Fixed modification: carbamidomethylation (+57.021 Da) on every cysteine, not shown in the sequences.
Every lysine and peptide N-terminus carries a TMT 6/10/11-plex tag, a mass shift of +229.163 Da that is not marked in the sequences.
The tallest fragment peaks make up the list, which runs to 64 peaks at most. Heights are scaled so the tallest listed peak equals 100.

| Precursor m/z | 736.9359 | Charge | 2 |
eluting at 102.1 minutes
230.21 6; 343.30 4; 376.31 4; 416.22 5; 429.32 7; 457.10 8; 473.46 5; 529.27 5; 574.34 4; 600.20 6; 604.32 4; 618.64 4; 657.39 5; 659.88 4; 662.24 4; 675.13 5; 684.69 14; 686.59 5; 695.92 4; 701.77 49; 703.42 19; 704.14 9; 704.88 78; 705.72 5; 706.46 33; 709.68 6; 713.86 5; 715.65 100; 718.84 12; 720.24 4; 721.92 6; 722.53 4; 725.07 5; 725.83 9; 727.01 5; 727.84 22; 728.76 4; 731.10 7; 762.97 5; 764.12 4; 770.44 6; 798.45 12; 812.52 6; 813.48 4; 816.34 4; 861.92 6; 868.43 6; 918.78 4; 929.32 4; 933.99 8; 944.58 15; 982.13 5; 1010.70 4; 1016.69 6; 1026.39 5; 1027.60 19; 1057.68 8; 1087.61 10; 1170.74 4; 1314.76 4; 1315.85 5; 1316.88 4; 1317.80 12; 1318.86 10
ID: GVSTQ[Deamidated]LQLLQR (prob. 0.99)
Elemental formula: C61[13C]4H114N17[15N]O20; Theoretical neutral mass: 1471.8561 Da; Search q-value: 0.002; Protein match: Eukaryotic translation initiation factor 3 subunit E (PAPYR_4895, A0ABQ8UM88); Organism: Paratrimastix pyriformis; Neutral mass: 1471.857 Da; Order taken from the database: G1-V2, Q10-R11
Annotation:
727.84,precursor-H2O++
703.42,b5
944.58,b7
798.45,b6-H2O
1087.61,y9
1057.68,b8
770.44,y6
416.22,y3
657.39,y5
473.46,b3
529.27,y4
816.34,b6
574.34,b4
1170.74,b9

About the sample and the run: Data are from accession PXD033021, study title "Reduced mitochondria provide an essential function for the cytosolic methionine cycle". Source organism: Paratrimastix pyriformis. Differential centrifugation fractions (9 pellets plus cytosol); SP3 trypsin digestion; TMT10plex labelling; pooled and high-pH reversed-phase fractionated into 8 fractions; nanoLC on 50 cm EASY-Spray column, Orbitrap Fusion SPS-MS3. Sample conditions: material: cells; tmt channels: differential centrifugation subcellular fractions (LOPIT). The sample was digested using trypsin. Instrument: Orbitrap Fusion (fragmentation by CID). The fragment scans are low resolution (about ±0.5 m/z).